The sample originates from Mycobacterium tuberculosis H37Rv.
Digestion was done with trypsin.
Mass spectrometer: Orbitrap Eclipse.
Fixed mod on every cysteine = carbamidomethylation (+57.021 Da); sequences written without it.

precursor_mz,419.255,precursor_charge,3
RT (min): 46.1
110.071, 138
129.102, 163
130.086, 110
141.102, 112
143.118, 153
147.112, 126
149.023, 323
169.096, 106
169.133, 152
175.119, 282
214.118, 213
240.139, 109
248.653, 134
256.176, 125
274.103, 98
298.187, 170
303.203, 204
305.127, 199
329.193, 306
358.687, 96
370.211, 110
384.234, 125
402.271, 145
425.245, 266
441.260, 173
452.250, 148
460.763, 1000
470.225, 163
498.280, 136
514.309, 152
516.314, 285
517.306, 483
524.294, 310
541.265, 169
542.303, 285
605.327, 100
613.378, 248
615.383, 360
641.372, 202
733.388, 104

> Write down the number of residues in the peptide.
Peptide length = 12 residues.

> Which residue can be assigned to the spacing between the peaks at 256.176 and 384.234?
The interval measures 128.058 and matches glutamine (Q), residue mass 128.059.

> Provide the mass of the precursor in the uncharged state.
1254.743 Da, found by subtracting 1.00728 from the m/z and multiplying the difference by 3.

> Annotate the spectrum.
147.112: y1 +K, 303.203: y3 +GV, 402.271: y4 +V, 516.314: y5 +N, 615.383: y6 +V, 256.176: b2 +RV, 384.234: b3 +Q, 441.260: b4 +G, 542.303: b5 +T, 641.372: b6 +V, 129.102: y1-18, 130.086: y1-17, 524.294: b5-18, 514.309: a5, 613.378: a6, 370.211: internal-VNVG

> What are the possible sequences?
- RVQGTVVNVGVK [0.99]

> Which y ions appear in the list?
y1, y3, y4, y5 and y6.

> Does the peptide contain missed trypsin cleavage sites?
After R1; 1 in total.

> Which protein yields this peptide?
Carboxylic ester hydrolase LipN (lipN, P95125), residues 24 to 35.